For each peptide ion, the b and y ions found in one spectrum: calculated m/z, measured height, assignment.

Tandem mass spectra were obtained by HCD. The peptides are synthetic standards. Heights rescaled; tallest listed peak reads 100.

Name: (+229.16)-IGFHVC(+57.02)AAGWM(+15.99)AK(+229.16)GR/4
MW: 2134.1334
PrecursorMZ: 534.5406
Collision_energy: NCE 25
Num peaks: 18
342.705 95 b4²⁺
392.239 37 b5²⁺
451.564 5 y10³⁺
472.255 18 b6²⁺
484.586 21 y11³⁺
497.279 3 y6²⁺
507.773 8 b7²⁺
525.789 11 y7²⁺
543.292 5 b8²⁺
547.344 26 b3
561.308 18 y8²⁺
571.803 5 b9²⁺
596.827 39 y9²⁺
635.341 3 b13³⁺
676.842 100 y10²⁺
684.403 34 b4
726.376 37 y11²⁺
783.471 3 b5

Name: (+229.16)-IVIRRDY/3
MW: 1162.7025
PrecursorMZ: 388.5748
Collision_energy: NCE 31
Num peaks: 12
182.081 14 y1
227.108 2 y3²⁺
297.108 5 y2
343.254 100 b1
356.258 11 b4²⁺
411.235 15 y6²⁺
434.308 11 b5²⁺
442.323 91 b2
453.209 20 y3
491.822 3 b6²⁺
555.407 10 b3
711.508 7 b4

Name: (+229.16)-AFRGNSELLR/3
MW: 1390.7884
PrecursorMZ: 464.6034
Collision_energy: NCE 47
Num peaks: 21
175.119 100 y1
288.203 18 y2
301.207 57 b1
302.692 7 b3²⁺
331.203 2 b4²⁺
388.224 8 b5²⁺
401.287 29 y3
431.740 11 b6²⁺
448.276 26 b2
472.767 1 y8²⁺
496.262 30 b7²⁺
530.330 9 y4
546.301 2 y9²⁺
552.804 1 b8²⁺
609.346 1 b9²⁺
617.362 13 y5
731.405 6 y6
775.441 1 b5
788.426 23 y7
862.473 1 b6
991.516 4 b7

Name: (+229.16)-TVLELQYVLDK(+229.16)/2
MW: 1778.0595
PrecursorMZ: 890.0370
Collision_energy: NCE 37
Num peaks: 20
331.218 45 b1
376.276 100 y1
430.286 52 b2
491.303 27 y2
543.370 38 b3
604.387 37 y3
672.413 81 b4
703.455 25 y4
785.497 37 b5
866.518 29 y5
913.556 46 b6
994.577 18 y6
1076.619 28 b7
1107.661 18 y7
1175.687 18 b8
1236.704 12 y8
1288.771 5 b9
1349.788 12 y9
1403.798 12 b10
1448.856 7 y10

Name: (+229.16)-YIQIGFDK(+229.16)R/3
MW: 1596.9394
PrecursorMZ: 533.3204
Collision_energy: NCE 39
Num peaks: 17
175.119 11 y1
266.692 100 y2²⁺
324.206 3 y3²⁺
393.234 14 b1
426.250 2 y5²⁺
482.793 2 y6²⁺
506.318 15 b2
532.377 7 y2
546.822 3 y7²⁺
603.364 6 y8²⁺
634.376 16 b3
712.421 4 b8²⁺
747.460 3 b4
804.482 3 b5
851.494 2 y5
964.578 1 y6
1066.577 7 b7

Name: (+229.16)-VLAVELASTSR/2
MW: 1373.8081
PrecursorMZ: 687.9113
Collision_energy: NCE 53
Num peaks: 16
175.119 59 y1
262.151 18 y2
329.239 93 b1
363.199 7 y3
442.323 69 b2
450.231 7 y4
513.360 100 b3
521.268 6 y5
612.428 42 b4
634.352 10 y6
741.471 39 b5
763.394 2 y7
854.555 2 b6
862.463 1 y8
933.500 2 y9
1200.704 1 b10

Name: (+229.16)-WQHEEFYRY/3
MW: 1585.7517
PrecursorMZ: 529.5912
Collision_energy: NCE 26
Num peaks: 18
182.081 5 y1
324.661 2 y4²⁺
338.182 6 y2
341.187 50 b3²⁺
405.708 70 b4²⁺
416.250 7 b1
470.230 40 b5²⁺
501.246 13 y3
522.233 27 y7²⁺
543.764 12 b6²⁺
544.308 80 b2
586.262 2 y8²⁺
625.296 2 b7²⁺
648.314 43 y4
681.367 23 b3
777.357 100 y5
906.399 76 y6
1043.458 5 y7

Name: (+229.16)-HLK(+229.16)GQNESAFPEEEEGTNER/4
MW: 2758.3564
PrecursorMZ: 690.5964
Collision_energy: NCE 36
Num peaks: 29
175.119 14 y1
260.130 3 y4²⁺
304.162 4 y2
341.555 3 b5³⁺
367.229 6 b1
379.570 8 b6³⁺
418.204 6 y3
419.289 8 b3²⁺
422.584 13 b7³⁺
447.800 3 b4²⁺
451.594 14 b8³⁺
475.273 4 b9³⁺
480.313 3 b2
511.829 6 b5²⁺
519.252 6 y4
568.851 10 b6²⁺
576.274 40 y5
595.252 22 y10²⁺
633.372 22 b7²⁺
676.888 54 b8²⁺
685.690 1 b14³⁺
705.316 29 y6
712.407 100 b9²⁺
785.941 59 b10²⁺
834.359 23 y7
898.988 8 b12²⁺
963.401 31 y8
1092.444 22 y9
1189.497 42 y10

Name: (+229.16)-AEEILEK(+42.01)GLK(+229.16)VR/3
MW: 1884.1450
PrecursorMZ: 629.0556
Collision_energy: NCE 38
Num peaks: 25
175.119 56 y1
274.187 9 y2
301.207 22 b1
372.768 3 y4²⁺
401.279 10 y5²⁺
430.250 25 b2
486.332 100 y6²⁺
550.853 10 y7²⁺
559.292 67 b3
607.395 16 y8²⁺
631.445 7 y3
663.937 22 y9²⁺
672.377 69 b4
728.458 25 y10²⁺
785.461 35 b5
792.980 28 y11²⁺
801.551 22 y5
806.490 26 b10²⁺
856.024 30 b11²⁺
914.503 46 b6
971.656 11 y6
1084.609 4 b7
1100.699 17 y7
1141.630 5 b8
1213.783 9 y8

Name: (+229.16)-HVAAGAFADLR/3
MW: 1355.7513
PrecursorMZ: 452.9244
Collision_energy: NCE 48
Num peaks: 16
175.119 25 y1
184.118 8 b1²⁺
233.652 7 b2²⁺
269.171 6 b3²⁺
288.203 58 y2
304.690 2 b4²⁺
333.200 1 b5²⁺
367.229 100 b1
403.230 3 y3
466.298 18 b2
474.267 4 y4
537.335 7 b3
608.372 3 b4
621.336 2 y5
665.393 3 b5
749.394 1 y7